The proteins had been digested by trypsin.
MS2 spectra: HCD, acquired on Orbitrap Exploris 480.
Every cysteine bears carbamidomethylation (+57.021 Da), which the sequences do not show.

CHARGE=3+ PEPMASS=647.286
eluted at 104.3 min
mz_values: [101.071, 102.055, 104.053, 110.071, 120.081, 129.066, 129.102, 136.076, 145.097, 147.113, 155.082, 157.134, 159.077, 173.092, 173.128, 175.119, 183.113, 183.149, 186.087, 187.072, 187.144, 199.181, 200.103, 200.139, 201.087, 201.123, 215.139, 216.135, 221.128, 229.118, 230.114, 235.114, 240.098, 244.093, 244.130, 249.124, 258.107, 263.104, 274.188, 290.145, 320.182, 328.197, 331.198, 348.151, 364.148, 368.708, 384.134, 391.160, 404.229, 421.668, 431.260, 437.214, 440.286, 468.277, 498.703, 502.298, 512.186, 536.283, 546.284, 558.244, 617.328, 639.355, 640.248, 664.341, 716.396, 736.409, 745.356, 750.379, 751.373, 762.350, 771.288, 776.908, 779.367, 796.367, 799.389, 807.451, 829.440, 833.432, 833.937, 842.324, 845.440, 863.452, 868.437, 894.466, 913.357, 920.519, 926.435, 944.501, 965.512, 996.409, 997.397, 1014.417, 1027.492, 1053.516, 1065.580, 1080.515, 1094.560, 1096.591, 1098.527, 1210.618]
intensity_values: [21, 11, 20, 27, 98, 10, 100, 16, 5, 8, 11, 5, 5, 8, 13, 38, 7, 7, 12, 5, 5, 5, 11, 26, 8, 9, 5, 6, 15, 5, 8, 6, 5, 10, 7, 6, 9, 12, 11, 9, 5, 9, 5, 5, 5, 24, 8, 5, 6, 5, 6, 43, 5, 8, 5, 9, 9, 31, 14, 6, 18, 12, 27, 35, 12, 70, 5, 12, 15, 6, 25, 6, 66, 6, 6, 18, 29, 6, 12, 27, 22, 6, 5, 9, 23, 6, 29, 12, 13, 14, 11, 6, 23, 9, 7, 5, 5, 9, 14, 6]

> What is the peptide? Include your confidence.
DMHQQMAATFDQVFDR
Reliability: 0.99

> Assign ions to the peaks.
y1 = 175.12; y2 = 290.15; y3 = 437.21; y4 = 536.28; y5 = 664.34; y6 = 779.37; y7 = 926.44; y8 = 1027.49; y9 = 1098.53; b3 = 384.13; b4 = 512.19; b5 = 640.25; b6 = 771.29; b7 = 842.32; b7²⁺ = 421.67; b8 = 913.36; b9 = 1014.42; y6-NH3 = 762.35; y9-H2O = 1080.52; b9-H2O = 996.41; b9-NH3 = 997.40; b9-H2O²⁺ = 498.70; internal AT-CO = 145.10; internal AT-H2O = 155.08; internal AT = 173.09; internal TF-CO = 221.13; internal DQ = 244.09; internal AAT = 244.13; internal TF = 249.12; internal FD = 263.10; internal TFD = 364.15; internal FDQ = 391.16; immonium Q = 101.07; immonium M = 104.05; immonium H = 110.07; immonium F = 120.08
Another precursor seems to contribute: AKQEPLTVFHSALENIAPHVEVR (4+), giving b2 = 200.14; y2 = 274.19; b3 = 328.20; y4 = 502.30; y5 = 639.36; y6 = 736.41; y7 = 807.45